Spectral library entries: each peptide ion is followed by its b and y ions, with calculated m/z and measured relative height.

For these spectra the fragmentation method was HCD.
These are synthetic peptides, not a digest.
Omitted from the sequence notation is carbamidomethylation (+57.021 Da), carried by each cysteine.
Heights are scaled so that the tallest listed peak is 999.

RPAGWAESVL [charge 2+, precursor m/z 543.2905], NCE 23
132.102 : 485 = y1
231.170 : 233 = y2
384.693 : 72 = b7++
428.209 : 578 = b8++
477.743 : 999 = b9++
639.336 : 195 = b6
768.379 : 361 = b7
855.411 : 802 = b8
954.479 : 678 = b9

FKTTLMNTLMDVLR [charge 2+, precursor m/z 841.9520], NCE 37
175.119 : 679 = y1
276.171 : 614 = b2
288.203 : 174 = y2
377.218 : 188 = b3
387.271 : 839 = y3
502.298 : 145 = y4
633.339 : 193 = y5
746.423 : 242 = y6
847.471 : 365 = y7
961.514 : 721 = y8
1092.554 : 999 = y9
1205.638 : 550 = y10
1306.686 : 582 = y11
1407.733 : 797 = y12

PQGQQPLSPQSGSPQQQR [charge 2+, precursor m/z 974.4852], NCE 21
175.119 : 98 = y1
226.119 : 102 = b2
411.199 : 169 = b4
539.257 : 787 = b5
656.347 : 333 = y5
749.394 : 286 = b7
800.401 : 181 = y7
836.426 : 654 = b8
861.930 : 357 = y16++
887.433 : 153 = y8
925.959 : 137 = y17++
1112.544 : 999 = y10
1199.576 : 387 = y11
1292.623 : 152 = b13
1409.713 : 728 = y13

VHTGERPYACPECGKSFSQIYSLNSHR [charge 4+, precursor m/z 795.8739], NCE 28
175.119 : 304 = y1
237.135 : 999 = b2
338.182 : 160 = b3
438.720 : 70 = y7++
513.253 : 199 = y4
586.269 : 114 = b10++
626.337 : 236 = y5
699.317 : 60 = b12++
713.369 : 525 = y6
719.857 : 69 = y12++
807.843 : 91 = b14++
876.432 : 916 = y7
886.416 : 59 = y22+++
948.438 : 74 = y24+++
982.120 : 573 = y25+++
989.516 : 286 = y8
1005.479 : 140 = y17++
1011.501 : 108 = b9
1096.486 : 222 = b19++
1117.575 : 126 = y9
1171.531 : 78 = b10
1204.607 : 128 = y10
1438.707 : 113 = y12

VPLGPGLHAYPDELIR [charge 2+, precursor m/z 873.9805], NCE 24
175.119 : 177 = y1
197.128 : 107 = b2
310.213 : 34 = b3
367.234 : 134 = b4
401.287 : 81 = y3
521.308 : 48 = b6
530.330 : 454 = y4
557.288 : 47 = y9++
634.392 : 323 = b7
690.867 : 663 = y12++
719.378 : 990 = y13++
742.409 : 351 = y6
771.451 : 237 = b8
775.920 : 460 = y14++
824.446 : 999 = y15++
842.488 : 216 = b9
905.473 : 317 = y7
976.510 : 344 = y8
1005.552 : 204 = b10
1113.569 : 529 = y9
1217.631 : 179 = b12
1226.653 : 74 = y10
1283.674 : 34 = y11
1346.674 : 55 = b13
1380.727 : 156 = y12
1437.749 : 103 = y13
1459.758 : 24 = b14
1550.833 : 100 = y14
1572.842 : 60 = b15

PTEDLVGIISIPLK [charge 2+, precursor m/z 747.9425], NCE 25
147.113 : 72 = y1
199.108 : 247 = b2
260.197 : 22 = y2
328.150 : 152 = b3
357.250 : 980 = y3
443.177 : 376 = b4
470.334 : 134 = y4
556.261 : 473 = b5
557.366 : 245 = y5
655.330 : 532 = b6
670.450 : 364 = y6
699.416 : 18 = y13++
712.351 : 105 = b7
783.534 : 121 = y7
825.435 : 202 = b8
840.555 : 999 = y8
938.519 : 129 = b9
939.624 : 448 = y9
1025.551 : 92 = b10
1052.708 : 114 = y10
1138.635 : 49 = b11
1167.735 : 133 = y11
1296.777 : 188 = y12
1348.772 : 13 = b13
1397.825 : 91 = y13

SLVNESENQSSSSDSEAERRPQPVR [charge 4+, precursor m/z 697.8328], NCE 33
175.119 : 227 = y1
186.124 : 41 = y3++
201.123 : 962 = b2
300.192 : 121 = b3
442.241 : 70 = y11+++
454.780 : 138 = y7++
554.820 : 92 = y9++
567.615 : 36 = y15+++
596.352 : 51 = y5
596.626 : 72 = y16+++
639.312 : 66 = y17+++
662.858 : 374 = y11++
677.326 : 334 = y18+++
720.341 : 286 = y19+++
749.351 : 999 = y20+++
792.365 : 431 = y21+++
807.403 : 53 = y14++
830.380 : 999 = y22+++
850.919 : 95 = y15++
863.403 : 437 = y23+++
894.435 : 187 = y16++
958.464 : 69 = y17++
1015.486 : 94 = y18++
1123.523 : 99 = y20++

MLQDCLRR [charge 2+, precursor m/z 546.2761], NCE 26
175.119 : 425 = y1
245.132 : 172 = b2
302.671 : 999 = y4++
331.220 : 17 = y2
360.185 : 71 = y5++
373.190 : 64 = b3
424.214 : 181 = y6++
480.756 : 124 = y7++
488.217 : 208 = b4
604.335 : 273 = y4
719.362 : 85 = y5
847.420 : 52 = y6
917.433 : 316 = b7

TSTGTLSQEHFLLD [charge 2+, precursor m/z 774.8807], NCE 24
189.087 : 275 = b2
247.129 : 999 = y2
360.213 : 88 = y3
448.204 : 103 = b5
561.288 : 112 = b6
595.278 : 293 = b11++
644.340 : 226 = y5
651.820 : 675 = b12++
680.841 : 384 = y12++
708.362 : 537 = b13++
773.383 : 186 = y6
776.378 : 104 = b8
901.441 : 139 = y7
905.421 : 85 = b9
988.473 : 764 = y8
1042.480 : 116 = b10
1101.557 : 298 = y9
1189.548 : 130 = b11
1202.605 : 149 = y10
1259.627 : 305 = y11
1302.632 : 465 = b12
1360.674 : 206 = y12

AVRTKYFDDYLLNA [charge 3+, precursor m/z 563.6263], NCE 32
171.113 : 164 = b2
204.098 : 645 = y2
317.182 : 40 = y3
327.214 : 185 = b3
428.262 : 101 = b4
491.261 : 550 = b8++
548.775 : 673 = b9++
556.357 : 162 = b5
630.306 : 999 = b10++
631.309 : 102 = y10++
686.848 : 627 = b11++
719.420 : 220 = b6
743.390 : 45 = b12++
981.515 : 279 = b8
1096.542 : 228 = b9
1259.605 : 78 = b10
1372.690 : 63 = b11

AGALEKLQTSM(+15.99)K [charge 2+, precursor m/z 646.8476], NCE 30
129.066 : 225 = b2
147.113 : 373 = y1
200.103 : 999 = b3
294.148 : 318 = y2
313.187 : 416 = b4
381.180 : 301 = y3
426.236 : 127 = y7++
442.230 : 405 = b5
456.761 : 23 = b9++
482.228 : 445 = y4
490.758 : 154 = y8++
547.300 : 511 = y9++
570.325 : 240 = b6
582.818 : 478 = y10++
610.286 : 353 = y5
611.329 : 430 = y11++
683.409 : 557 = b7
723.371 : 804 = y6
811.467 : 323 = b8
851.466 : 791 = y7
912.515 : 185 = b9
980.508 : 870 = y8
999.547 : 183 = b10
1093.592 : 180 = y9
1146.582 : 101 = b11